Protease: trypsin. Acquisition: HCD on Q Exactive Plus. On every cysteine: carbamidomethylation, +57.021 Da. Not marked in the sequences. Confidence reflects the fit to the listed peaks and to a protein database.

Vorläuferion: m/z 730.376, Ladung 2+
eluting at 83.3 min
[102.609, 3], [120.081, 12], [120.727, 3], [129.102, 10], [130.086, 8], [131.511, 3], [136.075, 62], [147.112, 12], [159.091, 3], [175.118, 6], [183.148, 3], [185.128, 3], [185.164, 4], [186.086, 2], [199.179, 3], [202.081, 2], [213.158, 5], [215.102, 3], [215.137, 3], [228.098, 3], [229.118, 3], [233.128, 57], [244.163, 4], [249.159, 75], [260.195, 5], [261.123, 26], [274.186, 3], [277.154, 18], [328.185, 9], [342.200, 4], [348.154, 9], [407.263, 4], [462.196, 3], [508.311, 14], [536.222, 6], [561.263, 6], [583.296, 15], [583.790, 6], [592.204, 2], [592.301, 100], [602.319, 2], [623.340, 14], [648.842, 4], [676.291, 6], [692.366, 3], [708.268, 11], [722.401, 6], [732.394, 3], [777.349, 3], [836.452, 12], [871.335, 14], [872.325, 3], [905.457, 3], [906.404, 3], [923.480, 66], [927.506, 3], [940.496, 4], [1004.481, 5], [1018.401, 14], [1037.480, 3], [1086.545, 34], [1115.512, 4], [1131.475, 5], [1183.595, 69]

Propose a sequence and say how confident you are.
1. YLPYSNVDTFLK (prob. 0.99)

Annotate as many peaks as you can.
- 120.081: imm. F
- 129.102: y(1)-H2O
- 130.086: y(1)-NH3
- 136.075: imm. Y
- 147.112: y(1)
- 202.081: internal-SN
- 215.102: internal-VD
- 233.128: internal-PY-CO
- 249.159: a(2)
- 260.195: y(2)
- 261.123: internal-PY
- 277.154: b(2)
- 348.154: internal-PYS
- 407.263: y(3)
- 462.196: internal-PYSN
- 508.311: y(4)
- 561.263: internal-PYSNV
- 583.296: y(10)-H2O^2
- 583.790: y(10)-NH3^2
- 592.301: y(10)^2
- 623.340: y(5)
- 648.842: y(11)^2
- 676.291: internal-PYSNVD
- 722.401: y(6)
- 836.452: y(7)
- 905.457: y(8)-H2O
- 923.480: y(8)
- 1086.545: y(9)
- 1183.595: y(10)